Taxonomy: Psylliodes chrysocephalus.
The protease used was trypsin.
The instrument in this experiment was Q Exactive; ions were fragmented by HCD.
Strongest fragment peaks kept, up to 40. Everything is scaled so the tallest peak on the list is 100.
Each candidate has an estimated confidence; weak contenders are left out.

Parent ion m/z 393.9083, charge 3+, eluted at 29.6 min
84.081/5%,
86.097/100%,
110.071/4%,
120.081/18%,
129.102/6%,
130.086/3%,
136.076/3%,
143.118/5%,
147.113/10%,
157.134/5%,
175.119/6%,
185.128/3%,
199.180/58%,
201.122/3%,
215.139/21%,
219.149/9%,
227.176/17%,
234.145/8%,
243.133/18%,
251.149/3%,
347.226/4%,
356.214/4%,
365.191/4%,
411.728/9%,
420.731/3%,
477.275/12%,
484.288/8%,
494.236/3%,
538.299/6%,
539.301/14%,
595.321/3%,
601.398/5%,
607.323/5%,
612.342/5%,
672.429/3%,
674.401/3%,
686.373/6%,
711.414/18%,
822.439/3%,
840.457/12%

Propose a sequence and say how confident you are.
{"LLLQ(+0.98)VQHISK": "high"}

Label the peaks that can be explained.
86.097 immonium L/I, 199.180 a2, 215.139 internal LQ(+0.98)-CO, 243.133 internal LQ(+0.98), 711.414 y6, 227.176 b2, 477.275 y8++, 840.457 y7, 147.113 y1, 411.728 y7-H2O++, 484.288 y4, 234.145 y2, 129.102 y1-H2O, 84.081 immonium K-NH3, 612.342 y5, 365.191 internal VQH, 356.214 y6++, 347.226 y3, 110.071 immonium H, 420.731 y7++, 822.439 y7-H2O, 130.086 y1-NH3, 595.321 y5-NH3, 251.149 internal HI, 201.122 internal IS, 494.236 internal Q(+0.98)VQH

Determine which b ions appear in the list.
b2.

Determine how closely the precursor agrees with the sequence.
The calculated m/z comes out at 393.9080, for an error of +0.6 ppm.

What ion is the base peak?
Ion: immonium L/I. m/z: 86.097. Corresponds to the immonium ion of leucine or isoleucine.

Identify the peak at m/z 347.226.
m/z 347.226 is labelled y3, which refers to the last 3 residues (ISK), charge 1+.